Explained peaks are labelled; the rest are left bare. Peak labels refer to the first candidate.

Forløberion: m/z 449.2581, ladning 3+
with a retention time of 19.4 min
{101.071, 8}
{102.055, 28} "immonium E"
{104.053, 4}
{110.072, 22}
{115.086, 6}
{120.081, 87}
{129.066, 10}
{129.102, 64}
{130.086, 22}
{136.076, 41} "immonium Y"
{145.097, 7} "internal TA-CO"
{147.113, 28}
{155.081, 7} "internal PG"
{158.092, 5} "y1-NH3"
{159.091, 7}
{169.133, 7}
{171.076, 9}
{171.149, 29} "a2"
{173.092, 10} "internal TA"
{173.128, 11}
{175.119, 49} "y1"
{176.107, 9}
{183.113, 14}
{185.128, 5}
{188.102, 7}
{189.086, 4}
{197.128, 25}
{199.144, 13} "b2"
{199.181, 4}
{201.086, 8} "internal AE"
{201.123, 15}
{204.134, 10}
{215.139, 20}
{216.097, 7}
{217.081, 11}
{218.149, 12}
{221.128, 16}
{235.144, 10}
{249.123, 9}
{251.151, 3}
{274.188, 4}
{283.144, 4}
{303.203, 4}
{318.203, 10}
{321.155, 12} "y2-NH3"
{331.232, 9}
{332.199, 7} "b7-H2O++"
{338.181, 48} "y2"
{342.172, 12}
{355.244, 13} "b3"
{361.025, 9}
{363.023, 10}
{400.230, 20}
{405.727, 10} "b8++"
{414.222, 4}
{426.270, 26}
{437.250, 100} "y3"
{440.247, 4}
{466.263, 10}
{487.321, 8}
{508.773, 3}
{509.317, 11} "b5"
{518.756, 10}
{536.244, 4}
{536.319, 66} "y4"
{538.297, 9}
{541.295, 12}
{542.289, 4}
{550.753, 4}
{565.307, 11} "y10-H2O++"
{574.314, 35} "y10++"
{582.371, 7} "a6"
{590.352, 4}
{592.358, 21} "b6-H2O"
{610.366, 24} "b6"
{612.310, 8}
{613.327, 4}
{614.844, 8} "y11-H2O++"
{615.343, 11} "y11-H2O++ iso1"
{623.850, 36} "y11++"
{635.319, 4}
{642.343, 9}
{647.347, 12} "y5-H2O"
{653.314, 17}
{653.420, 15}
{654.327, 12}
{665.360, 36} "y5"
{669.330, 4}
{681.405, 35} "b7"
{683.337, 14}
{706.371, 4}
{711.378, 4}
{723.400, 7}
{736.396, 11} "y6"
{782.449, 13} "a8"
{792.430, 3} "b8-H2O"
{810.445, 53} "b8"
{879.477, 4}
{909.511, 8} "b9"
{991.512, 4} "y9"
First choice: VVRPGTAEVVYR
P(correct): 0.99
Other contenders: nothing close
Molecular formula: C60H100N18O17
Mass error: +0.8 ppm
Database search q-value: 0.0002
Precursor neutral mass: 1344.752 Da
Order taken from the database: P4-G5

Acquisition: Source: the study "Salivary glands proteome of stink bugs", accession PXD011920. Proteins were cut into peptides with trypsin. Instrument | Q Exactive Plus.